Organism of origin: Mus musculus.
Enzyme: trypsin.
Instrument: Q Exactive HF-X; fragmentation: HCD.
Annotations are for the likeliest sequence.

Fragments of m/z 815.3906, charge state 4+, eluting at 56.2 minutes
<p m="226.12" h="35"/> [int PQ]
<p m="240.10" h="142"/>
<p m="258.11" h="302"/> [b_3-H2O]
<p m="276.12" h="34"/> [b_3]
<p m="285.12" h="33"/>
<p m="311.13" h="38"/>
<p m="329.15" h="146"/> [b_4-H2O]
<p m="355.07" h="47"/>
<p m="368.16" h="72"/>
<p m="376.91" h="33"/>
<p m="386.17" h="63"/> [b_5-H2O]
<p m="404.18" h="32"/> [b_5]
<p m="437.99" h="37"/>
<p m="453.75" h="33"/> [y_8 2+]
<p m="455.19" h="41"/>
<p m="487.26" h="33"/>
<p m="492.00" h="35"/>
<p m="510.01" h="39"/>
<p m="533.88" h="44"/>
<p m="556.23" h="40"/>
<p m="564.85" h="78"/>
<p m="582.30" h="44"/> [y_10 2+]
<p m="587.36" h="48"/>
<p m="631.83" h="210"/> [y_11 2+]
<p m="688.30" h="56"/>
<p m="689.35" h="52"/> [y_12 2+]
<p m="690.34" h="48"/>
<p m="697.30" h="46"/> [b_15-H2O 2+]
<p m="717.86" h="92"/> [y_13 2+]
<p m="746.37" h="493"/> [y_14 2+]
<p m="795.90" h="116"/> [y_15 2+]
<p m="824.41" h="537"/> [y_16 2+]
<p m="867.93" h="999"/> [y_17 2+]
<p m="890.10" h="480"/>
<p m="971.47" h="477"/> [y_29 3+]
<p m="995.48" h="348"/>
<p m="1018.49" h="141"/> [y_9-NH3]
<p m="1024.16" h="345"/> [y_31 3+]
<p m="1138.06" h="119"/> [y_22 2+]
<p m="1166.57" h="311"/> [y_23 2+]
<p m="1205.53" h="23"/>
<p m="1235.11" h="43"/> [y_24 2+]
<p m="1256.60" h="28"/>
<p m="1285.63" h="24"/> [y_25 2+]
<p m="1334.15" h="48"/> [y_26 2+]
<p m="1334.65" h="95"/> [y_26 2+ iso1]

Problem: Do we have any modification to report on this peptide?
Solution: No, nothing to report.

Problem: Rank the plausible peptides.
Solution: STSAGSTPTHGPQDSLSGVGGDVQEAFAQGTRR
P(correct): 99%

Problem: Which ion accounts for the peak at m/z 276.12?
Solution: m/z: 276.12 | Ion: b_3 | Description: the first 3 residues (STS), charge 1+

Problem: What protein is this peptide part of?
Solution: Dystrobrevin beta (Dtnb, O70585), residues 543 to 575.

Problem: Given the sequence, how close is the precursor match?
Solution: The m/z should be 815.3897 in theory, so the error is +1.1 ppm.